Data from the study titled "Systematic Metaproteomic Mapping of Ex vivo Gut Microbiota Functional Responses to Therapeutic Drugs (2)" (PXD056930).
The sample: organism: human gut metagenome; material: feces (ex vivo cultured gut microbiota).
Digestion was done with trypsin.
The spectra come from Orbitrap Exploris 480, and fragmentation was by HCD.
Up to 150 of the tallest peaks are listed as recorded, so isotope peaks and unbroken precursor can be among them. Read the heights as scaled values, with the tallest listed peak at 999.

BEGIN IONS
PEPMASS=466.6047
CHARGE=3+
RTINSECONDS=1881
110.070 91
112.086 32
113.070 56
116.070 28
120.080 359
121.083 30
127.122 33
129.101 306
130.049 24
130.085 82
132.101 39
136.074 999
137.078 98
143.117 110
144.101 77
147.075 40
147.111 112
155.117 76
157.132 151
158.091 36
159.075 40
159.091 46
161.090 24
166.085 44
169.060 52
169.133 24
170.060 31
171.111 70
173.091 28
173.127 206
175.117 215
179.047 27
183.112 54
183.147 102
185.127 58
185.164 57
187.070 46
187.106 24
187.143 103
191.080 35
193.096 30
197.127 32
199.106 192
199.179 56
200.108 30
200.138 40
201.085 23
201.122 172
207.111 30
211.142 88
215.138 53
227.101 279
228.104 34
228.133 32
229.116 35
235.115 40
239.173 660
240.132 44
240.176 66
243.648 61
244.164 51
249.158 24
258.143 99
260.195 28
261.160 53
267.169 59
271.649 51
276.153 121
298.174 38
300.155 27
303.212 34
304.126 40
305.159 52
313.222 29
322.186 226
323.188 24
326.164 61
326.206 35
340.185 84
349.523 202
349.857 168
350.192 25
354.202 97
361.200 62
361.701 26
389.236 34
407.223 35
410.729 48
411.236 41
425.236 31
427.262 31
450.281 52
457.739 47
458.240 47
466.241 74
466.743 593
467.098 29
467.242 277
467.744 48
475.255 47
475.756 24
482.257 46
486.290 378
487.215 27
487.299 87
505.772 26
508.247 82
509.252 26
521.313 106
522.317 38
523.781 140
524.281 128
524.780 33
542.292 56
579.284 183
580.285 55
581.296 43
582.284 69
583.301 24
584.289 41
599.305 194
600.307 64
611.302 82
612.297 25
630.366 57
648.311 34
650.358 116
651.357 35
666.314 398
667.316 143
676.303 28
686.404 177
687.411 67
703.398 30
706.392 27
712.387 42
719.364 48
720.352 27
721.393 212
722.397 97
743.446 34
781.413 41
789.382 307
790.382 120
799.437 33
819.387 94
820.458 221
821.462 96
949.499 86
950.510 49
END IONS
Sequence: KAINDGISLPIEK
Estimated confidence: almost certain, 99%
Mods: none
Elemental formula: C62H108N16O20
Precursor error: -0.2 ppm
Bond coverage: 10 of 12
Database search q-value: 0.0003
Neutral mass: 1396.792 Da
Annotation:
* 129.101 = y1-H2O
* 130.085 = y1-NH3
* 147.111 = y1
* 183.112 = b2-NH3
* 200.138 = b2
* 243.648 = y4++
* 258.143 = y2-H2O
* 271.649 = b5++
* 276.153 = y2
* 300.155 = b6++
* 313.222 = b3
* 389.236 = y3
* 427.262 = b4
* 486.290 = y4
* 542.292 = b5
* 581.296 = b6-H2O
* 582.284 = b6-NH3
* 599.305 = b6
* 600.307 = b6 13C
* 686.404 = y6
* 687.411 = y6 13C
* 712.387 = b7
* 781.413 = b8-H2O
Probably co-isolated: EGYPEVAEAFKR, charge 3, m/z 465.90; its peaks: y1 175.117, b2 187.070, y2 303.212, y3 450.281, y4 521.313, y5 650.358, y6 721.393, y7 820.458, y8 949.499